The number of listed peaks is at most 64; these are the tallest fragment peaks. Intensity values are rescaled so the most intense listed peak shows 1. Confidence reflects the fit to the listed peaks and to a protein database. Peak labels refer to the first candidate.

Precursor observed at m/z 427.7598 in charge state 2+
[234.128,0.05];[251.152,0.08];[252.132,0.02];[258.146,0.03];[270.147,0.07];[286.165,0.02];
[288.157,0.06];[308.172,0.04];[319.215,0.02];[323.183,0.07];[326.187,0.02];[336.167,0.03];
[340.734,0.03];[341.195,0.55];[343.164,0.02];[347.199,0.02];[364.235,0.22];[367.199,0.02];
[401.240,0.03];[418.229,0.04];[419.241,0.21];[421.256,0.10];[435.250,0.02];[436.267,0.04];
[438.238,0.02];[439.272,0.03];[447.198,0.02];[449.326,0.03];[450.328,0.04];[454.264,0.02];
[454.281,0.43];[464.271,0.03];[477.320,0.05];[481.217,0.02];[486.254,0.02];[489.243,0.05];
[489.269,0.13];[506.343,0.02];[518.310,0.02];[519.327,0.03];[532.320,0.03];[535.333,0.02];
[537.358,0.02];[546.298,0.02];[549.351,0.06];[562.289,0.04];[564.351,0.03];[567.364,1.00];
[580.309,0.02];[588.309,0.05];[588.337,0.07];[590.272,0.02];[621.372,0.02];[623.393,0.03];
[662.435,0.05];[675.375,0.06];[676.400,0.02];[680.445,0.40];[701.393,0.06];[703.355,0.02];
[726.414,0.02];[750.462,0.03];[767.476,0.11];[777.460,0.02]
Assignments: internal-LH at 251.152, b3-H2O at 270.147, b3 at 288.157, internal-LHG at 308.172, y3-H2O at 323.183, y3 at 341.195, internal-LLH at 364.235, b4 at 401.240, precursor-NH3++ at 419.241, internal-LLHG at 421.256, y4-H2O at 436.267, y4 at 454.281, internal-ILLH at 477.320, y5 at 567.364, y6 at 680.445, y7-NH3 at 750.462, y7 at 767.476
Assignment: SSILLHGK (prob. 0.99)
Intensity explained: 70% | Cleavages seen: 5 of 7 | Species: Homo sapiens | Order not fixed by the main ion series: H6-K8

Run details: The origin of the sample is Homo sapiens. Experimental condition: material: cerebral cortex; clinical group: chronic traumatic encephalopathy; extract: sarkosyl-insoluble fraction. Cleavage enzyme: trypsin. Instrument used: timsTOF Pro.